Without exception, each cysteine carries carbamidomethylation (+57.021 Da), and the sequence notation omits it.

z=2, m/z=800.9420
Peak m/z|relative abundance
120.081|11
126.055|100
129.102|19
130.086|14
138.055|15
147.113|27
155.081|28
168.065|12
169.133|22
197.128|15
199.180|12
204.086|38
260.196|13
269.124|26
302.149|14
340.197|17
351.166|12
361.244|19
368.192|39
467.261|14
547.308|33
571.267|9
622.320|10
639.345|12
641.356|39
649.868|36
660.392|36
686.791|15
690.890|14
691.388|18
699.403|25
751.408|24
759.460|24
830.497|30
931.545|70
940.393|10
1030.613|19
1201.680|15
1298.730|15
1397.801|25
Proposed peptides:
1. VPGN[+203.0794]VTAVLGETLK (tentative, 40%)
2. another sequence or form (tentative, 60%)
Measured neutral mass: 1599.869 Da
Peak labels: [(147.113, "y(1)"), (260.196, "y(2)"), (361.244, "y(3)"), (547.308, "y(5)"), (660.392, "y(6)"), (759.460, "y(7)"), (830.497, "y(8)"), (931.545, "y(9)"), (1030.613, "y(10)"), (751.408, "y(13) 2+"), (197.128, "b(2)"), (571.267, "b(4)"), (129.102, "y(1)-H2O"), (130.086, "y(1)-NH3"), (169.133, "a(2)")]

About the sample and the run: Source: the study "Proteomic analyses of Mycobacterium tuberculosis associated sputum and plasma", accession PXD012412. Species listed for the study: Mycobacterium tuberculosis and Homo sapiens. Recorded for this sample: extract: FASP tryptic digest. The protease here was trypsin. Acquisition details: instrument Q Exactive, fragmentation HCD.